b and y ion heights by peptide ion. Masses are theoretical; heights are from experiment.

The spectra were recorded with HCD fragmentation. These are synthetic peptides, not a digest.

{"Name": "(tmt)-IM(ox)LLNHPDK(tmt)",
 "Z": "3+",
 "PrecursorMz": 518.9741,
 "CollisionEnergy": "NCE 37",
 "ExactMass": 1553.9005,
 "data": [[294.681,27,"y(3) 2+"],[343.254,9,"b(1)"],[363.211,7,"y(4) 2+"],[376.276,43,"y(1)"],[420.232,1,"y(5) 2+"],[484.283,2,"b(6) 2+"],[490.290,13,"b(2)"],[491.303,31,"y(2)"],[533.316,1,"y(7) 2+"],[588.355,100,"y(3)"],[603.374,15,"b(3)"],[716.458,10,"b(4)"],[725.414,2,"y(4)"],[830.501,20,"b(5)"],[839.457,2,"y(5)"],[967.560,1,"b(6)"]]}

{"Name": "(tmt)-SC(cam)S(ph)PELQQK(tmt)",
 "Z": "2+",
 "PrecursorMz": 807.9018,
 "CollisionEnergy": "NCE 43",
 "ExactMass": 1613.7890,
 "data": [[317.202,100,"b(1)"],[376.276,88,"y(1)"],[477.233,61,"b(2)"],[504.334,64,"y(2)"],[632.393,39,"y(3)"],[745.477,31,"y(4)"],[870.327,5,"b(5)"],[874.520,5,"y(5)"],[971.572,41,"y(6)"]]}

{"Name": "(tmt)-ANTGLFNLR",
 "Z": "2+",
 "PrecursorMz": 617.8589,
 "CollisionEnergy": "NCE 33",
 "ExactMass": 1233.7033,
 "data": [[175.119,100,"y(1)"],[301.207,33,"b(1)"],[573.319,33,"b(4)"],[686.403,100,"b(5)"],[833.472,33,"b(6)"],[947.515,33,"b(7)"]]}

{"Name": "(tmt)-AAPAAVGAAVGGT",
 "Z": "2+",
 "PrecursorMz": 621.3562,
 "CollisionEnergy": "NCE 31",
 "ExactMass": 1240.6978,
 "data": [[333.177,13,"y(4)"],[372.244,27,"b(2)"],[540.334,20,"b(4)"],[611.371,100,"b(5)"],[710.440,47,"b(6)"],[767.461,33,"b(7)"],[838.498,40,"b(8)"],[909.536,67,"b(9)"],[1008.604,27,"b(10)"],[1065.625,13,"b(11)"]]}

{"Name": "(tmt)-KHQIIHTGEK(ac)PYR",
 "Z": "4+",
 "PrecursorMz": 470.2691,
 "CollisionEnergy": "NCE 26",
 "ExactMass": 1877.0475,
 "data": [[175.119,30,"y(1)"],[218.121,12,"y(3) 2+"],[248.166,100,"b(2) 2+"],[303.174,8,"y(4) 2+"],[312.195,61,"b(3) 2+"],[329.541,10,"b(6) 3+"],[363.224,12,"b(7) 3+"],[368.737,18,"b(4) 2+"],[382.231,10,"b(8) 3+"],[435.235,47,"y(3)"],[446.730,34,"y(7) 2+"],[481.947,27,"b(10) 3+"],[493.809,42,"b(6) 2+"],[495.324,27,"b(2)"],[507.604,27,"y(12) 3+"],[515.259,10,"y(8) 2+"],[571.801,12,"y(9) 2+"],[605.341,19,"y(4)"],[628.343,42,"y(10) 2+"],[637.364,14,"b(9) 2+"],[692.373,42,"y(11) 2+"],[734.383,16,"y(5)"],[791.405,18,"y(6)"],[892.452,18,"y(7)"]]}

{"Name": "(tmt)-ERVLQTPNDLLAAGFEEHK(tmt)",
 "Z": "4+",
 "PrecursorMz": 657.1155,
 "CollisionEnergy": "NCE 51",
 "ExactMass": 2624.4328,
 "data": [[257.171,13,"y(2) 2+"],[258.161,6,"b(2) 2+"],[307.695,1,"b(3) 2+"],[359.213,4,"b(1)"],[364.237,3,"b(4) 2+"],[376.276,48,"y(1)"],[428.266,9,"b(5) 2+"],[478.790,14,"b(6) 2+"],[513.335,15,"y(2)"],[515.314,4,"b(2)"],[527.316,2,"b(7) 2+"],[584.338,14,"b(8) 2+"],[614.382,1,"b(3)"],[641.851,100,"b(9) 2+"],[698.393,12,"b(10) 2+"],[727.466,3,"b(4)"],[754.935,3,"b(11) 2+"],[771.420,2,"y(4)"],[855.525,3,"b(5)"],[956.573,3,"b(6)"],[1125.589,2,"b(18) 2+"],[1282.695,4,"b(9)"]]}

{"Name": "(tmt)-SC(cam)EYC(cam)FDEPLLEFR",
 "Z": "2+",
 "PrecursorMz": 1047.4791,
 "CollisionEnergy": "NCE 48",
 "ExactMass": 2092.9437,
 "data": [[175.119,91,"y(1)"],[317.202,50,"b(1)"],[322.187,100,"y(2)"],[451.230,8,"y(3)"],[477.233,43,"b(2)"],[564.314,8,"y(4)"],[606.275,94,"b(3)"],[769.339,38,"b(4)"],[774.451,33,"y(6)"],[903.493,11,"y(7)"],[929.369,17,"b(5)"],[1076.438,4,"b(6)"],[1191.465,19,"b(7)"],[1320.507,3,"b(8)"]]}

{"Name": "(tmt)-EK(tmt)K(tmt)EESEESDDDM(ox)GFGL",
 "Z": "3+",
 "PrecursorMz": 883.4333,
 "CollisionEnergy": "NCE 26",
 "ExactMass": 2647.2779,
 "data": [[132.102,9,"y(1)"],[189.123,47,"y(2)"],[336.192,22,"y(3)"],[393.213,12,"y(4)"],[537.368,3,"b(3) 2+"],[540.249,12,"y(5)"],[601.889,9,"b(4) 2+"],[655.276,6,"y(6)"],[666.411,19,"b(5) 2+"],[709.927,3,"b(6) 2+"],[770.303,6,"y(7)"],[774.448,22,"b(7) 2+"],[838.969,41,"b(8) 2+"],[882.485,12,"b(9) 2+"],[939.999,53,"b(10) 2+"],[997.512,50,"b(11) 2+"],[1055.026,72,"b(12) 2+"],[1128.543,41,"b(13) 2+"],[1157.054,100,"b(14) 2+"],[1230.588,19,"b(15) 2+"],[1259.099,12,"b(16) 2+"]]}

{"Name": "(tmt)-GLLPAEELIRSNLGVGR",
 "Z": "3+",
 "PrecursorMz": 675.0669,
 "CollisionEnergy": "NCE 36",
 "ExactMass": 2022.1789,
 "data": [[175.119,37,"y(1)"],[232.140,9,"y(2)"],[287.192,14,"b(1)"],[331.209,4,"y(3)"],[388.230,14,"y(4)"],[400.276,37,"b(2)"],[429.749,4,"y(8) 2+"],[486.291,6,"y(9) 2+"],[501.314,10,"y(5)"],[513.360,100,"b(3)"],[542.833,56,"y(10) 2+"],[607.354,69,"y(11) 2+"],[610.413,2,"b(4)"],[615.357,13,"y(6)"],[661.406,22,"b(10) 2+"],[671.875,2,"y(12) 2+"],[681.450,27,"b(5)"],[702.389,48,"y(7)"],[704.922,3,"b(11) 2+"],[707.394,5,"y(13) 2+"],[755.920,70,"y(14) 2+"],[761.943,26,"b(12) 2+"],[810.492,50,"b(6)"],[812.462,27,"y(15) 2+"],[818.485,13,"b(13) 2+"],[846.996,67,"b(14) 2+"],[858.490,2,"y(8)"],[869.005,15,"y(16) 2+"],[896.530,30,"b(15) 2+"],[925.041,43,"b(16) 2+"],[939.535,62,"b(7)"],[971.574,1,"y(9)"],[1052.619,24,"b(8)"],[1084.659,1,"y(10)"],[1165.703,4,"b(9)"],[1510.834,4,"y(14)"],[1692.985,2,"b(14)"]]}

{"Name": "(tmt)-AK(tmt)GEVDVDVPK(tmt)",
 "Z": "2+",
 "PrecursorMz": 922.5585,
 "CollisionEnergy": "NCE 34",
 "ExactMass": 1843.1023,
 "data": [[301.207,8,"b(1)"],[376.276,26,"y(1)"],[473.328,100,"y(2)"],[529.816,10,"b(6) 2+"],[572.397,27,"y(3)"],[579.350,2,"b(7) 2+"],[636.864,23,"b(8) 2+"],[658.465,14,"b(2)"],[686.398,2,"b(9) 2+"],[687.424,7,"y(4)"],[715.487,5,"b(3)"],[772.458,3,"y(10) 2+"],[786.492,10,"y(5)"],[844.529,19,"b(4)"],[901.519,8,"y(6)"],[943.598,7,"b(5)"],[1000.588,4,"y(7)"],[1058.625,39,"b(6)"],[1157.693,7,"b(7)"],[1186.652,2,"y(9)"],[1272.720,75,"b(8)"],[1371.788,13,"b(9)"]]}

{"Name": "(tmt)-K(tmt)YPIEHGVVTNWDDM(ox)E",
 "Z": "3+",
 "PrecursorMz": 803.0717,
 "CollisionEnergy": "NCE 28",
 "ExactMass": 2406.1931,
 "data": [[148.060,7,"y(1)"],[295.096,41,"y(2)"],[410.123,23,"y(3)"],[525.150,11,"y(4)"],[545.339,17,"b(5) 2+"],[587.428,10,"b(1)"],[613.869,37,"b(6) 2+"],[642.379,44,"b(7) 2+"],[691.913,100,"b(8) 2+"],[711.229,17,"y(5)"],[741.448,90,"b(9) 2+"],[848.993,96,"b(11) 2+"],[942.033,34,"b(12) 2+"],[999.546,46,"b(13) 2+"],[1057.060,52,"b(14) 2+"],[1089.671,10,"b(5)"],[1130.577,11,"b(15) 2+"],[1226.730,6,"b(6)"]]}

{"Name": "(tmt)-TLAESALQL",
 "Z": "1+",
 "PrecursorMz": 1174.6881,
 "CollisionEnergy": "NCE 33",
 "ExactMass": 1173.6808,
 "data": [[260.160,2,"y(2)"],[331.218,5,"b(1)"],[444.302,6,"b(2)"],[515.339,21,"b(3)"],[644.382,100,"b(4)"],[731.414,12,"b(5)"],[802.451,17,"b(6)"],[915.535,44,"b(7)"],[1043.593,20,"b(8)"]]}